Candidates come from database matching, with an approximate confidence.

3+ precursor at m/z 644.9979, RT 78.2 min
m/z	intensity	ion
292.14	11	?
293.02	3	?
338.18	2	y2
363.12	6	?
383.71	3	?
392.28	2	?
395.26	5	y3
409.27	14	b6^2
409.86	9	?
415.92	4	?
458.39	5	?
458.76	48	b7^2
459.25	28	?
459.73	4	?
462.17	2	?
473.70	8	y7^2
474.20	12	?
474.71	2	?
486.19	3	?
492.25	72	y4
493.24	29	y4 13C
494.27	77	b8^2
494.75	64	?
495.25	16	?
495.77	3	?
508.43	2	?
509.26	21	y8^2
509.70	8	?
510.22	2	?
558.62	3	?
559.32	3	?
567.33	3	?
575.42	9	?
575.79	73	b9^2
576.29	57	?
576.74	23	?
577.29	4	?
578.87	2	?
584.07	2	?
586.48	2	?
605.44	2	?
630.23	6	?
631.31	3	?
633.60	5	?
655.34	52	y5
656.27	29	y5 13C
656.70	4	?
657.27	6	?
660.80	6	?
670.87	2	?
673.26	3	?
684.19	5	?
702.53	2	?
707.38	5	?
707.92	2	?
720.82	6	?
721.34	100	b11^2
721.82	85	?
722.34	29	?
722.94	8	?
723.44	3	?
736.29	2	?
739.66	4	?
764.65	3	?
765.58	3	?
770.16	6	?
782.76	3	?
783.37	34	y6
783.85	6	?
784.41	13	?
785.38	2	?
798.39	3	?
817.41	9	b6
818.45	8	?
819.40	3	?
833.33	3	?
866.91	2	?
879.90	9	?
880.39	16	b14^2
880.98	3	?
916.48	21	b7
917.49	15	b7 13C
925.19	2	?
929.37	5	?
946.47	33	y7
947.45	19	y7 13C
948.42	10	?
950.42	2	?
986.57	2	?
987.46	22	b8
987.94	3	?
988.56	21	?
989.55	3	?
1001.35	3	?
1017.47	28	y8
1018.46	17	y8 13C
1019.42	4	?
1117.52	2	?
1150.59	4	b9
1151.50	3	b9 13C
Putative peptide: (+229.16)-VSSGAWVAYQYPGYR
Est. probability: 0.99
Mods: a TMT 6/10/11-plex tag on the N-terminus
Formula: C88[13C]4H130N21[15N]O24
Precursor mass error: -0.7 ppm
Share of listed intensity explained: 55%
Bond coverage: 9 of 14
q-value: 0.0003
Precursor neutral mass: 1931.972 Da
Residues the ladder does not order: V1-W6

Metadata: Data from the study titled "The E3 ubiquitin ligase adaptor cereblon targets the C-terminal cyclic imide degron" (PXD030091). The study covers Homo sapiens and Bos taurus. The sample: material: eye lens; extract: tryptic peptides, high-pH reversed-phase fraction; fraction: 4. Protease for the digest: trypsin. MS/MS on Orbitrap Fusion Lumos, fragmentation by CID. Fragment masses are of low resolution, good to about 0.5 m/z.